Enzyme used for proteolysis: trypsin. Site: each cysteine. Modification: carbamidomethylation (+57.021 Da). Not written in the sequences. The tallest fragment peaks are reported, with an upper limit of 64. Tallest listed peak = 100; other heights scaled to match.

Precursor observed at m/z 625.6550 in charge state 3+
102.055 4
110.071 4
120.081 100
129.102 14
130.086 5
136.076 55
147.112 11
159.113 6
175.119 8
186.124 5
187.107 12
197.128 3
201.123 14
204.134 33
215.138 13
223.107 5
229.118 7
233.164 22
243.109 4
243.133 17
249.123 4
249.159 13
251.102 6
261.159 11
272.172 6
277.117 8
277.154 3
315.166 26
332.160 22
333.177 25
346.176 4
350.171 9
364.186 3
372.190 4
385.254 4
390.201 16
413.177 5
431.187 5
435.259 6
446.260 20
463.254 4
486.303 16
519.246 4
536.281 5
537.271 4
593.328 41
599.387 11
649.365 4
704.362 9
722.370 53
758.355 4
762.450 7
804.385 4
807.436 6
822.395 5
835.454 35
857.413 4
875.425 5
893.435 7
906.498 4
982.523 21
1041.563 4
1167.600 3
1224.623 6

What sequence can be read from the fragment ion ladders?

The precursor m/z of 625.6550 at charge 3+ translates to a neutral mass of 1873.943 Da.

y series, C-terminal end first, starting from the mass of water plus a proton (19.018):
y1 147.112: +128.094 = K
y2 204.134: +57.022 = G
y3 333.177: +129.043 = E
y4 446.260: +113.083 = L/I
y5 593.328: +147.068 = F
y6 722.370: +129.042 = E
y7 835.454: +113.084 = L/I
y8 982.523: +147.069 = F
y? 1167.600: +185.077 = a gap that could be A + N, or G + Q
y? 1224.623: +57.023 = G
Going from the last y ion to the whole peptide (MH+): 650.33 = an unread stretch

The b series goes from the N-terminus, and its starting value is a proton (1.007):
b2 187.107: +186.100 = a gap that could be S + V
b3 350.171: +163.064 = Y
b4 463.254: +113.083 = L/I
b? 822.395: +359.141 = an unread stretch
b? 893.435: +71.040 = A

b 463.254 plus y 1224.623 differs from the neutral mass plus two protons by 188.08 = a gap that could be G + M, or S + T
b 822.395 plus y 1167.600 differs from the neutral mass plus two protons by 114.04 = a mass that would fit N, or G + G

Combined: <gap 186.100>YL<gap 188.08>G<gap 114.04>AFLEFLEGK. These steps give only the mass of each gap. Each L may be isoleucine.

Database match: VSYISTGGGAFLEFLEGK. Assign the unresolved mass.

VS accounts for the 186.100 gap (calc. 186.100).
ST accounts for the 188.08 gap (calc. 188.080).
GG accounts for the 114.04 gap (calc. 114.043).
Calculated mass 1873.946 Da; observed 1873.943 Da.

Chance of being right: 99%
Ions assigned: imm. E 102.06; imm. F 120.08; y1-H2O 129.10; y1-NH3 130.09; imm. Y 136.08; y1 147.11; a2 159.11; y2-H2O 186.12; b2 187.11; IS internal 201.12; y2 204.13; LE-CO internal 215.14; SY-CO internal 223.11; FL-CO internal 233.16; GGGA internal 243.11; LE internal 243.13; EF-CO internal 249.12; YI-CO internal 249.16; SY internal 251.10; FL internal 261.16; EF internal 277.12; YI internal 277.15; y3-H2O 315.17; b3-H2O 332.16; y3 333.18; SYI-H2O internal 346.18; b3 350.17; SYI internal 364.19; FLE-H2O internal 372.19; FLE internal 390.20; a4 435.26; y4 446.26; b4 463.25; EFLE internal 519.25; FLEF internal 537.27; y5 593.33; y6-H2O 704.36; y6 722.37; b9-H2O 804.39; b9 822.40; y7 835.45; b10-H2O 875.43; b10 893.44; y8 982.52; y11 1167.60; y12 1224.62